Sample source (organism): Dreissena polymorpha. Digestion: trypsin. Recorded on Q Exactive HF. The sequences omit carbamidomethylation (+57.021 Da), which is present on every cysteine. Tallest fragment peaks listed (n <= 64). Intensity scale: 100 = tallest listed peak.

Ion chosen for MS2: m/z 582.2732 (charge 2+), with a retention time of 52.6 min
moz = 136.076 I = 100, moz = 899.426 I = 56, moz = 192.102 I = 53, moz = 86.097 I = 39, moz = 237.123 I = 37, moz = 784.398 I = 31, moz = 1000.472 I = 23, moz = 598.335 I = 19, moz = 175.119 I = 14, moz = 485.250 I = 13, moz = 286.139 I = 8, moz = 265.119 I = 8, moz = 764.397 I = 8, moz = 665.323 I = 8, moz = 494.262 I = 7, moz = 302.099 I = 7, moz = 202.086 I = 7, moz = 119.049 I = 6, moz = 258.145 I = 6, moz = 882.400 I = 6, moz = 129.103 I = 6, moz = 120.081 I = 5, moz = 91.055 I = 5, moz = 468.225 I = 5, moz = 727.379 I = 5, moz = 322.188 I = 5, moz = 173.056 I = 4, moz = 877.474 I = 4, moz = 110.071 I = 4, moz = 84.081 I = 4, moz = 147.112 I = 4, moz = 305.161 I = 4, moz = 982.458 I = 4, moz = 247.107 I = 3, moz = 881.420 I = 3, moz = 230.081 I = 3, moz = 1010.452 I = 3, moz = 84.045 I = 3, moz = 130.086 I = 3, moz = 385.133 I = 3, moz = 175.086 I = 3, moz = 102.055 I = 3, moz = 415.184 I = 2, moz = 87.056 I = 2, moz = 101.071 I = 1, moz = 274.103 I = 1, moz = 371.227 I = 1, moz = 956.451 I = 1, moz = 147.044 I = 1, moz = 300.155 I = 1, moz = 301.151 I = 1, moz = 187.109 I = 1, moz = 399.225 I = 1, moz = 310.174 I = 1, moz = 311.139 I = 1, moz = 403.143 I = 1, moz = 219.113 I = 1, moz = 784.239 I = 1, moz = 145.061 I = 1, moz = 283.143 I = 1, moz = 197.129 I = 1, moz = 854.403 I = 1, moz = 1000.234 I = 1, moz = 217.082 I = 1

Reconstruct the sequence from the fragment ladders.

For precursor m/z 582.2732 and charge 2+: neutral mass 1162.532 Da.

y series, C-terminal residue first, counted from water plus a proton (19.018):
y1 175.119: +156.101 = R
y2 322.188: +147.069 = F
y3 485.250: +163.062 = Y
y4 598.335: +113.085 = L/I
y5 727.379: +129.044 = E
y6 784.398: +57.019 = G
y7 899.426: +115.028 = D
y8 1000.472: +101.046 = T
Final y -> MH+: 163.07 = Y

The matched sequence, YTDGEIYFR, has a theoretical mass of 1162.529 Da. The steps do not tell L from I, so the letters chosen there are not shown by the ladders.

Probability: 99%
Marked peaks:
175.119: y1+
322.188: y2+
485.250: y3+
598.335: y4+
727.379: y5+
784.398: y6+
899.426: y7+
1000.472: y8+
265.119: b2+
305.161: y2-NH3+
468.225: y3-NH3+
881.420: y7-H2O+
882.400: y7-NH3+
982.458: y8-H2O+
247.107: b2-H2O+
237.123: a2+
145.061: internal DG-CO
173.056: internal DG
217.082: internal TD
274.103: internal TDG
283.143: internal YF-CO
300.155: internal GEI
302.099: internal DGE
311.139: internal YF
403.143: internal TDGE
415.184: internal DGEI
84.045: E-H2O immonium
86.097: L/I immonium
102.055: E immonium
120.081: F immonium
136.076: Y immonium